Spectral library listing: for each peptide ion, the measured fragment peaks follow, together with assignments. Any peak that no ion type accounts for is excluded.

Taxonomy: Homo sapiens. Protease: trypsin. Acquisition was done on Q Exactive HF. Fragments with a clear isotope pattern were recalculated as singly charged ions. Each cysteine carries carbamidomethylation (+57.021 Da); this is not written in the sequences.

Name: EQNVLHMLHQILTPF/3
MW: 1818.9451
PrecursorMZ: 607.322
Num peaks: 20
166.086 7 y1
240.097 13 b2-H2O
242.148 5 int(QI)
251.150 7 int(LH)
263.139 100 y2
266.125 6 int(HQ)
354.139 13 b3-H2O
364.186 5 y3
372.149 5 b3
379.205 6 int(LHQ)
453.206 5 b4-H2O
663.332 8 b11-H2O++
672.342 6 b11++
703.347 8 b6-H2O
947.470 9 b8-H2O
965.481 12 b8
1084.531 21 b9-H2O
1102.533 10 b9
1212.592 52 b10-H2O
1230.609 49 b10
Estimated confidence: high

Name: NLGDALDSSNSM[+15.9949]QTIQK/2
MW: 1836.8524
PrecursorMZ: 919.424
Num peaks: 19
147.113 73 y1
228.133 26 b2
244.093 37 int(GDA)
257.161 60 a3
258.144 82 y2-NH3
275.172 50 y2
286.139 32 int(LGD)
388.253 40 y3
489.302 35 y4
617.363 27 y5
764.389 24 y6
787.430 27 y7-CH4SO
851.435 43 y7
965.480 24 y8
1052.502 41 y9
1139.525 50 y10
1190.554 90 y11-CH4SO
1237.540 21 y11-NH3
1254.558 100 y11
Estimated confidence: fairly high

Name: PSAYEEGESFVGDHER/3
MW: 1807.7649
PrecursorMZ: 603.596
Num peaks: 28
157.096 18 a2
167.080 19 b2-H2O
175.119 44 y1
185.091 18 b2
187.070 12 int(EG)
207.112 23 int(AY-CO)
235.108 12 int(AY)
238.118 17 b3-H2O
256.128 12 b3
293.112 13 int(YE)
304.161 10 y2
307.137 13 y5++
316.113 10 int(EEG)
322.139 8 int(SAY)
356.673 9 y6++
391.198 10 a4
419.191 9 b4
441.219 67 y3
548.236 7 b5
556.245 9 y4
613.268 100 y5
677.274 16 b6
712.333 55 y6
859.397 24 y7
932.357 6 b9-H2O
946.432 36 y8
1132.492 16 y10
1261.533 9 y11
Estimated confidence: high